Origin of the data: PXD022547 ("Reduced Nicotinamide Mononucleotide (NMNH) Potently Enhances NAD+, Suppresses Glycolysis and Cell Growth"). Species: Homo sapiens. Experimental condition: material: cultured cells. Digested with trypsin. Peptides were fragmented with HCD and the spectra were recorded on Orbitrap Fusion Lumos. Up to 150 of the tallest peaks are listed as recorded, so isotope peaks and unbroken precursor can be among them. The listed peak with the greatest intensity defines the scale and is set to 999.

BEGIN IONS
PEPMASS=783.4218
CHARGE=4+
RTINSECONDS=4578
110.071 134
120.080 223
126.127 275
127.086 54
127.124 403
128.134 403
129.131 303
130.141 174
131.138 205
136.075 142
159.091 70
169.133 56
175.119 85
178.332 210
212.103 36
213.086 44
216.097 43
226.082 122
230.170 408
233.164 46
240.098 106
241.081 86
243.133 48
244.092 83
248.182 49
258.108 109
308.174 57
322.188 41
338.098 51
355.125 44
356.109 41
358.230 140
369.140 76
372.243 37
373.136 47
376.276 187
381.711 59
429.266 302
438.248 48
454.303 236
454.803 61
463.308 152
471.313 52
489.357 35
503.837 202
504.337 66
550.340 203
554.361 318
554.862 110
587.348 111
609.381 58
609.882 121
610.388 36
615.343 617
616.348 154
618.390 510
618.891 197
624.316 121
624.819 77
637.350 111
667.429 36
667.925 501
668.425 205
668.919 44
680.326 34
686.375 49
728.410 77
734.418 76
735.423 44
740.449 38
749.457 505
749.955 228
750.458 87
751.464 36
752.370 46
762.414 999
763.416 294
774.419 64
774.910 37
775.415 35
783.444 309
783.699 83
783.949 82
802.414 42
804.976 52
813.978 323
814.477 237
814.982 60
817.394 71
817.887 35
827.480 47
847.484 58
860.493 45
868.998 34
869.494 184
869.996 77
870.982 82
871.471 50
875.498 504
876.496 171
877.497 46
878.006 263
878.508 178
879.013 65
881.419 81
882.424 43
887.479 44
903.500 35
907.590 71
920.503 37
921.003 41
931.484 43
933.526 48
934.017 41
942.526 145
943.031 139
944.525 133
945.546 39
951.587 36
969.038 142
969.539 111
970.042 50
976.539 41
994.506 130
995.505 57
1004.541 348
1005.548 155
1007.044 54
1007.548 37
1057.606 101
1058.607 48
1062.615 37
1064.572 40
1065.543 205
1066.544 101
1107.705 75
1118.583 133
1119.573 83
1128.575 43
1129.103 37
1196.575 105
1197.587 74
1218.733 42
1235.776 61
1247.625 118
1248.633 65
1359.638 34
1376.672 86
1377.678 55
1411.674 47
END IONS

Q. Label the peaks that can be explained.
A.
- y1 +K[TMT6plex], 376.276
- y2 +S, 463.308
- y3 +S, 550.340
- y4 +K[TMT6plex], 907.590
- y4^2, 454.303
- y5^2 +V, 503.837
- y6 +T, 1107.705
- y6^2, 554.361
- y7 +Q, 1235.776
- y7^2, 618.390
- y8^2 +V, 667.925
- y9^2 +Y, 749.457
- y10^2 +E, 813.978
- y11^2 +Q, 878.006
- y12^2 +E, 942.526
- y13^2 +E, 1007.044
- b1 +[TMT6plex]-Q, 358.230
- b2 +A, 429.266
- b3 +W, 615.343
- b4 +F, 762.414
- b5 +I, 875.498
- b6 +E, 1004.541
- b7 +N, 1118.583
- b8 +E, 1247.625
- b9 +E, 1376.672
- y7-H2O^2, 609.381
- y7-NH3^2, 609.882
- y9-H2O^2, 740.449
- y10-H2O^2, 804.976
- y11-H2O^2, 868.998
- y11-NH3^2, 869.494
- y12-H2O^2, 933.526
- b9-NH3, 1359.638
- a3, 587.348
- a4, 734.418
- a6, 976.539
- internal EN-CO, 216.097
- internal EN-H2O, 226.082
- internal EQ-H2O, 240.098
- internal IE, 243.133
- internal EN, 244.092
- internal EQ, 258.108
- internal ENE-H2O, 355.125
- internal ENE, 373.136
- imm. F, 120.080
- imm. Y, 136.075
- imm. W, 159.091
- intact tag, 230.170
- reporter ion, 126.127
- reporter ion, 127.124
- reporter ion, 128.134
- reporter ion, 129.131
- reporter ion, 130.141
- reporter ion, 131.138
- y4^2 M+1, 454.803
- y5^2 M+1, 504.337
- y6^2 M+1, 554.862
- y7-NH3^2 M+1, 610.388
- b3 M+1, 616.348
- y7^2 M+1, 618.891
- y8^2 M+1, 668.425
- a4 M+1, 735.423
- y9^2 M+1, 749.955
- y9^2 M+2, 750.458
- b4 M+1, 763.416
- y10^2 M+1, 814.477
- y10^2 M+2, 814.982
- y11-NH3^2 M+1, 869.996
- b5 M+1, 876.496
- b5 M+2, 877.497
- y11^2 M+1, 878.508
- y11^2 M+2, 879.013
- y12^2 M+1, 943.031
- b6 M+1, 1005.548
- y13^2 M+1, 1007.548
- b8 M+1, 1248.633
- b9 M+1, 1377.678

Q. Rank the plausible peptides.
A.
1) [TMT6plex]-QAWFIENEEQEYVQTVK[TMT6plex]SSK[TMT6plex] [0.99]